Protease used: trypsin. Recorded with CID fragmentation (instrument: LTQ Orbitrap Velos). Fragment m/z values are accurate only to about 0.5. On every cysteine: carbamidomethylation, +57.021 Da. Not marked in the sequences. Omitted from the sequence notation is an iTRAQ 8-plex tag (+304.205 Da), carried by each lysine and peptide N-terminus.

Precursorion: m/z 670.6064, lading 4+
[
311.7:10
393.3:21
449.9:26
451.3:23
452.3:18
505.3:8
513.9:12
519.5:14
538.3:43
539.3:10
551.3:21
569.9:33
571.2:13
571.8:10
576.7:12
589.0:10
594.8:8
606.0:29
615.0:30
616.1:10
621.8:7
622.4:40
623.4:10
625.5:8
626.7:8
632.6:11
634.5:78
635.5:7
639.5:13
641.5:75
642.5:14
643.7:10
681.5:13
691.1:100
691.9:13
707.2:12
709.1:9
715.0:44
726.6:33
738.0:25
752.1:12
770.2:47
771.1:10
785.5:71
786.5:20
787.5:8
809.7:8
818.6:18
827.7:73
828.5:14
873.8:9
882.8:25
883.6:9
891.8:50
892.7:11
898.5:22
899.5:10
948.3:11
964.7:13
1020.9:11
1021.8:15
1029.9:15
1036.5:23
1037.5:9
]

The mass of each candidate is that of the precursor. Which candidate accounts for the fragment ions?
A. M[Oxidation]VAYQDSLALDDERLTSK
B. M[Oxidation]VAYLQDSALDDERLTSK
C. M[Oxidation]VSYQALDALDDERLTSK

B, i.e. M[Oxidation]VAYLQDSALDDERLTSK. Matched b and y ions stand at 20 for A, 25 for B and 17 for C.

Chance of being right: 99%
Peak annotations: y1+ at 451.3, y11+++ or b6++ at 513.9, y6++ at 519.5, y2+ at 538.3, y2+ iso1 at 539.3, b2+ at 551.3, y13+++ at 594.8, b3+ at 622.4, b3+ iso1 at 623.4, y8++ at 634.5, y3+ at 639.5, b9-H2O++ at 641.5, y9++ at 691.1, b10++ at 707.2, y10++ at 726.6, y11++ at 770.2, b4+ at 785.5, b4+ iso1 at 786.5, y12++ at 827.7, y13++ at 891.8, b5+ at 898.5, b5+ iso1 at 899.5, y14++ at 948.3, b14++ at 964.7, y15++ at 1029.9